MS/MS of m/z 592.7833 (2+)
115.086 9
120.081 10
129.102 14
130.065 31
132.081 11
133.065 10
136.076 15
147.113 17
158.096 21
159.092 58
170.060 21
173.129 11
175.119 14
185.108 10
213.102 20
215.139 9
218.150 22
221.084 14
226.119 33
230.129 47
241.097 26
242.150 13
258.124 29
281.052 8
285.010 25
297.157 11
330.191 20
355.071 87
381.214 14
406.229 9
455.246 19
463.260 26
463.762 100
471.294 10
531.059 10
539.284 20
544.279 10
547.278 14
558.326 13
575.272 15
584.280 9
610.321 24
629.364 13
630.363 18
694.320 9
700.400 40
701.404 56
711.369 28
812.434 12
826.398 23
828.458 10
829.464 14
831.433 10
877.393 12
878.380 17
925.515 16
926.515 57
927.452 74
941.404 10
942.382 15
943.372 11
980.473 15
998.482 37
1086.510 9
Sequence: WATDTASAYAK [99%]
Molecular formula: C53H77N13O18 | Calculated mass: 1183.5510 Da | Mass error: +0.9 ppm | Protein: Probable acyl-CoA dehydrogenase FadE6 (fadE6, P95228) | Location: 228-238 | Protein's organism: Mycobacterium tuberculosis | Stretches of unproven order: S7-A8
Peak identities:
  147.113 y1
  218.150 y2
  381.214 y3
  539.284 y5
  610.321 y6
  711.369 y7
  826.398 y8
  927.452 y9
  998.482 y10
  258.124 b2
  129.102 y1-H2O
  980.473 y10-H2O
  230.129 a2
  136.076 immonium Y
  159.092 immonium W
Likely interfering peptide: WAPQAASGPVAK/2 at m/z 591.82, with y5 471.294, y6 558.326, y7 629.364, y8 700.400, y9 828.458, y10 925.515

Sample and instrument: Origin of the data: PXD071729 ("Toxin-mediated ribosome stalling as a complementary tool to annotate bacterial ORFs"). Source organism: Mycobacterium tuberculosis H37Rv. The digesting enzyme was trypsin. Instrument = Orbitrap Eclipse.